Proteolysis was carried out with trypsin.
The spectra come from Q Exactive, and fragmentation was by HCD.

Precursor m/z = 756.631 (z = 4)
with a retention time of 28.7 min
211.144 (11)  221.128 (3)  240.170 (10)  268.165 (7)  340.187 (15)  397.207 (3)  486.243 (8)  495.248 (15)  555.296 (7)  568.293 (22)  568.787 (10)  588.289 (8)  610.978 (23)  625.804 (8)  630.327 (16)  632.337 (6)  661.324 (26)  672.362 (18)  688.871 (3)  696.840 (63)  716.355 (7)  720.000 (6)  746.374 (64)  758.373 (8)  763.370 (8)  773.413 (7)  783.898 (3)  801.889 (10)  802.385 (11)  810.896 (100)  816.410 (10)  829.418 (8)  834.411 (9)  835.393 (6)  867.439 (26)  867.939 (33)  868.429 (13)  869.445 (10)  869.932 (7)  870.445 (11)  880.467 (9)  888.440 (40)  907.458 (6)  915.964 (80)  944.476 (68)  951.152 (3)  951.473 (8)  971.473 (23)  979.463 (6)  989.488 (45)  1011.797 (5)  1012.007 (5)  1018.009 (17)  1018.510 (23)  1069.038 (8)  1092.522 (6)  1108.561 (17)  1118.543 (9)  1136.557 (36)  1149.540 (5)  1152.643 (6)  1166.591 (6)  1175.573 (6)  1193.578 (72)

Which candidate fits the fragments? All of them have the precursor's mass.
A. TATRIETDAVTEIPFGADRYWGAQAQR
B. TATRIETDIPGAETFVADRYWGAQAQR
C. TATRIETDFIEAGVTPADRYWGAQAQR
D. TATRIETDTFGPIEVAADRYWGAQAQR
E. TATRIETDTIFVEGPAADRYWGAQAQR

D
How many b and y ions does each candidate match? 12 for A, 11 for B, 10 for C, 21 for D and 14 for E.

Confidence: high
Assigned peaks: int PI (211.144) | int GPI (268.165) | int PIE (340.187) | int GPIE (397.207) | b9-H2O++ (486.243) | b9++ (495.248) | y9++ (568.293) | b10++ (568.787) | b11-H2O++ (588.289) | y16+++ (610.978) | y10++ (625.804) | y6+ (630.327) | y11++ (661.324) | b6+ (672.362) | y12++ (696.840) | y13++ (746.374) | b14-NH3++ (758.373) | b7+ (773.413) | y14-H2O++ (801.889) | y14-NH3++ (802.385) | y14++ (810.896) | y7+ (816.410) | y15++ (867.439) | y15++ iso1 (867.939) | b8+ (888.440) | y16-NH3++ (907.458) | y16++ (915.964) | y17++ (944.476) | b9-H2O+ (971.473) | b9+ (989.488) | y18++ (1018.009) | y18++ iso1 (1018.510) | a10+ (1108.561) | b10-H2O+ (1118.543) | b10+ (1136.557) | b11-H2O+ (1175.573) | b11+ (1193.578)